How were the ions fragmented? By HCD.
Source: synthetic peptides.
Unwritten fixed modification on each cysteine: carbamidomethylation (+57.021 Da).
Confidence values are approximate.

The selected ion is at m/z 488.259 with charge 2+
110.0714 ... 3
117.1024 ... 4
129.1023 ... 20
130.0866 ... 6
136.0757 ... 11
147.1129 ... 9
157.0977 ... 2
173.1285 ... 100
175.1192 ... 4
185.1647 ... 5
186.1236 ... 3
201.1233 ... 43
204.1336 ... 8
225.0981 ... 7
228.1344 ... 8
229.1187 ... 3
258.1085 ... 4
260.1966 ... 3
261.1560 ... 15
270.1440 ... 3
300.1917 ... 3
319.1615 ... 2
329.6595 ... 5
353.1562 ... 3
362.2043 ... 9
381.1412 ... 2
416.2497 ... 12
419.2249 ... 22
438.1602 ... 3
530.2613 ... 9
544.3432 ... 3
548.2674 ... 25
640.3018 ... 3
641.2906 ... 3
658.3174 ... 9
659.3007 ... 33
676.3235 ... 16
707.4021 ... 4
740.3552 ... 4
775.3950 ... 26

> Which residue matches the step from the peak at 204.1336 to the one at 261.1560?
The spacing of 57.0224 matches glycine (G), whose residue mass is 57.0215.

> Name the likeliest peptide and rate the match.
1) SLVQEGTGGK (99%)

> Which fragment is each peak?
  147.1129 y1 +K
  204.1336 y2 +G
  261.1560 y3 +G
  362.2043 y4 +T
  419.2249 y5 +G
  548.2674 y6 +E
  676.3235 y7 +Q
  775.3950 y8 +V
  201.1233 b2 +SL
  300.1917 b3 +V
  129.1023 y1-H2O
  130.0866 y1-NH3
  186.1236 y2-H2O
  530.2613 y6-H2O
  658.3174 y7-H2O
  659.3007 y7-NH3
  329.6595 y7-H2O^2+
  173.1285 a2
  228.1344 internal-VQ
  258.1085 internal-QE

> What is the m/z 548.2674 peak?
For m/z 548.2674, the assignment is y6: the last 6 residues (EGTGGK), charge 1+.

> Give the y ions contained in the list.
y1, y2, y3, y4, y5, y6, y7 and y8.